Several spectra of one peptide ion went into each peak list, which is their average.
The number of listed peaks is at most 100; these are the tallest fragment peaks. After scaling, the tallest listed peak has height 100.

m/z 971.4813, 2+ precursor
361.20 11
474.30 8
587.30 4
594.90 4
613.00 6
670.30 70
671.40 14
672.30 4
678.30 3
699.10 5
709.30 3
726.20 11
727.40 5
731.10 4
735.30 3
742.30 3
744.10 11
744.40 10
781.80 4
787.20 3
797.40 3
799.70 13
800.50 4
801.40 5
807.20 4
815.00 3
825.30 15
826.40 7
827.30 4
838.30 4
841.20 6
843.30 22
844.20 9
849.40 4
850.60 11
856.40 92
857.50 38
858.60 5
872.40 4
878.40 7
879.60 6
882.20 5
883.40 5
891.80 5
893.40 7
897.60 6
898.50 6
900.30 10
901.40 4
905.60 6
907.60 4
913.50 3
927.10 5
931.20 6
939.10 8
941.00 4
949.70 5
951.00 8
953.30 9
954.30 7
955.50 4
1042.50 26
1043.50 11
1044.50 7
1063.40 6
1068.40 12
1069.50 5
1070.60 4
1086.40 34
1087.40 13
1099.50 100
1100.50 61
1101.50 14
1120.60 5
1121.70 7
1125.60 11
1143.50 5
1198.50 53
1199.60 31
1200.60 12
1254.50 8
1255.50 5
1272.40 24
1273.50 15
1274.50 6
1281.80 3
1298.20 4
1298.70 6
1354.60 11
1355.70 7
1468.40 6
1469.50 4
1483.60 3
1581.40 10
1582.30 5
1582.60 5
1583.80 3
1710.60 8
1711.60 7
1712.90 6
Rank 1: IETDEGVVGWGEPVIEGR [confident, 99%]
Mods: none; From protein: D-galactonate dehydratase (dgoD, Q6BF17); Residues: 20-37; Protein's organism: Escherichia coli; Order not fixed by the main ion series: I1-E2, G6-V7, P13-V14, G17-R18
Annotated peaks: y3 (361.20); y4 (474.30); y6 (670.30); y6 isotope (671.40); b7-H2O (726.20); y14++ (742.30); b7 (744.10); y15++ (799.70); b8-H2O (825.30); b8-H2O isotope (826.40); y8-H2O (838.30); b8 (843.30); b8 isotope (844.20); y16++ (850.60); y8 (856.40); y8 isotope (857.50); b9 (900.30); b9 isotope (901.40); y9 (1042.50); y9 isotope (1043.50); b10-H2O (1068.40); b10-H2O isotope (1069.50); b10 (1086.40); b10 isotope (1087.40); y10 (1099.50); y10 isotope (1100.50); b11 (1143.50); y11 (1198.50); y11 isotope (1199.60); b12-H2O (1254.50); b12-H2O isotope (1255.50); b12 (1272.40); b12 isotope (1273.50); y13 (1354.60); y13 isotope (1355.70); y14 (1483.60); b16 (1710.60); b16 isotope (1711.60)

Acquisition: Derived from Escherichia coli. Ion dissociation was performed by CID. Fragment m/z values are accurate only to about 0.5.